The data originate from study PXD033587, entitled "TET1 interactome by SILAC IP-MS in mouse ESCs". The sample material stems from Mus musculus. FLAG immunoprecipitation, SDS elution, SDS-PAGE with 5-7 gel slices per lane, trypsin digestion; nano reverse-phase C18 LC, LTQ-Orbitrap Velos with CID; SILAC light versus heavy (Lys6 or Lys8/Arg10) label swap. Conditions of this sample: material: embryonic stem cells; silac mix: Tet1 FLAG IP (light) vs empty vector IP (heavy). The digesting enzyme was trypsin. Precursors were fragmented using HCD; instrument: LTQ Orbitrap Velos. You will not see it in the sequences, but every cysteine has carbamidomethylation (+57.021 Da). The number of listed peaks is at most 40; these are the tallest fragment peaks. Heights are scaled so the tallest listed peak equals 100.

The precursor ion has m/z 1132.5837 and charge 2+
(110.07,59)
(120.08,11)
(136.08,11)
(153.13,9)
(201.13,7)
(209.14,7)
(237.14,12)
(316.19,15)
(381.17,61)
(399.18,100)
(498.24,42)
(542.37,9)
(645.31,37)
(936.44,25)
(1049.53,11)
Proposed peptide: NFHVFYQLLSGASEELLYK(+6)
Probability: 0.90
PTMs: a heavy SILAC label on K19
Monoisotopic mass: 2263.1620 Da
Precursor mass error: -4.1 ppm
Order not shown by the fragments: N1-H3, Y6-Q7, L9-E15
Fragment ions: 110.07 Imm-H, 120.08 Imm-F, 136.08 Imm-Y, 153.13 y1, 201.13 int LS, 209.14 int HV-CO, 237.14 int HV, 316.19 y2, 381.17 b3-H2O, 399.18 b3, 498.24 b4, 542.37 y4, 645.31 b5, 936.44 b7, 1049.53 b8